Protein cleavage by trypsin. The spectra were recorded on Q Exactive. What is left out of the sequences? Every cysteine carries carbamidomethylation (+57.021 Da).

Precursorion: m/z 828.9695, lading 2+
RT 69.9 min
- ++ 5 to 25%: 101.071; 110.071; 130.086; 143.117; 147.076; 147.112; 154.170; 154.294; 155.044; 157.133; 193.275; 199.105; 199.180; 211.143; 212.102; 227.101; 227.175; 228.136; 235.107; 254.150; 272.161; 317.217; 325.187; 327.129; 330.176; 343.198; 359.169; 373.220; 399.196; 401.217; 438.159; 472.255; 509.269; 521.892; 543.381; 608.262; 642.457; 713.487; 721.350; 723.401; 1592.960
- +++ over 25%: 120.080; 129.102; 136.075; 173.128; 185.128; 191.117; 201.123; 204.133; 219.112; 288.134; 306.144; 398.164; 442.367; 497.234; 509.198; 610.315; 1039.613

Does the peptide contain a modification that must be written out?
No, nothing to report.

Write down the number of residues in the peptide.
16 residues.

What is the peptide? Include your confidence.
1. AFSLAQPNDAVLLLGK [almost certain, 99%]

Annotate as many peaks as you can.
288.13: b3-H2O
120.08: imm F
1039.61: y10
306.14: b3
191.12: a2
219.11: b2
201.12: int. SL
497.23: int. PNDAV
610.32: int. PNDAVL
204.13: y2
173.13: int. SL-CO
398.16: int. PNDA
129.10: y1-H2O
185.13: int. LA
101.07: imm Q
157.13: int. LA-CO
235.11: int. FS
543.38: y5
327.13: int. PND
401.22: b4-H2O
317.22: y3
147.11: y1
272.16: int. SLA
199.18: int. LL-CO
713.49: y7
254.15: int. SLA-H2O
472.26: b5-H2O
642.46: y6
227.18: int. LL
212.10: int. PN
130.09: y1-NH3

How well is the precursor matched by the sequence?
A theoretical m/z of 828.9696 puts the error at -0.1 ppm.

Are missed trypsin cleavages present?
No, none.